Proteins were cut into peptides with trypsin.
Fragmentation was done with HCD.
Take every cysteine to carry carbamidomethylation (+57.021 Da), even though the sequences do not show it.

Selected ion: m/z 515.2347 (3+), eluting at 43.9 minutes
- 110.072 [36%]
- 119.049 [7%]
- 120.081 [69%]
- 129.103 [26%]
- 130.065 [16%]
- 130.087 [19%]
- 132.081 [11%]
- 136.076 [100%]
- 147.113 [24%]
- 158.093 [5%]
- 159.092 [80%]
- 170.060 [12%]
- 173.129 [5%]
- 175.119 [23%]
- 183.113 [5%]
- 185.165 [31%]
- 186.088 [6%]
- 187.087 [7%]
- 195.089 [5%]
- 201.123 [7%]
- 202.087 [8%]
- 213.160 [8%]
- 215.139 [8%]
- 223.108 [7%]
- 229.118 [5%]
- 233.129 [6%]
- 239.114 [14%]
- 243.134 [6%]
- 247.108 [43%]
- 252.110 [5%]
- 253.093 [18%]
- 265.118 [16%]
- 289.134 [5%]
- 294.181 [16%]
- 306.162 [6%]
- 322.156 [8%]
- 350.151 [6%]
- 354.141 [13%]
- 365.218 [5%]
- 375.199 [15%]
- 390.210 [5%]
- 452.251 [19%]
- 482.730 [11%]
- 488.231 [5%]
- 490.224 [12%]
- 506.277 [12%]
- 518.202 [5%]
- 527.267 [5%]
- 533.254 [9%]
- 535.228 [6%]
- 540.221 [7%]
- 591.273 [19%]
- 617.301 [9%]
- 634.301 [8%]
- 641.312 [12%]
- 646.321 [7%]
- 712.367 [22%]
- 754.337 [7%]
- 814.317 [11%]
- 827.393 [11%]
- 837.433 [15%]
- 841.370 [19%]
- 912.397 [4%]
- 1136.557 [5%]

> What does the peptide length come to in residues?
12 residues in total.

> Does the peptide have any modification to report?
None to report.

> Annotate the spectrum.
147.113,y1+
294.181,y2+
365.218,y3+
183.113,y3++
452.251,y4+
712.367,y6+
827.393,y7+
482.730,y8++
533.254,y9++
129.103,y1-H2O+
130.087,y1-NH3+
350.151,b5-H2O++
814.317,b6-H2O+
265.118,a2+
239.114,internal TH
253.093,internal HD
354.141,internal THD
540.221,internal WTHD
110.072,imm(H)
120.081,imm(F)
136.076,imm(Y)
159.092,imm(W)

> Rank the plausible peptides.
EYWTHDPYSAFK, confident, 99%

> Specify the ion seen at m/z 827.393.
m/z 827.393 is y7+: the last 7 residues (DPYSAFK), charge 1+.

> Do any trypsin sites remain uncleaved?
No site was missed.

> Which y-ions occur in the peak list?
y1, y2, y3, y4, y6, y7, y8 and y9.

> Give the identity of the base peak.
Ion imm(Y) is the peak at m/z 136.076: the immonium ion of tyrosine.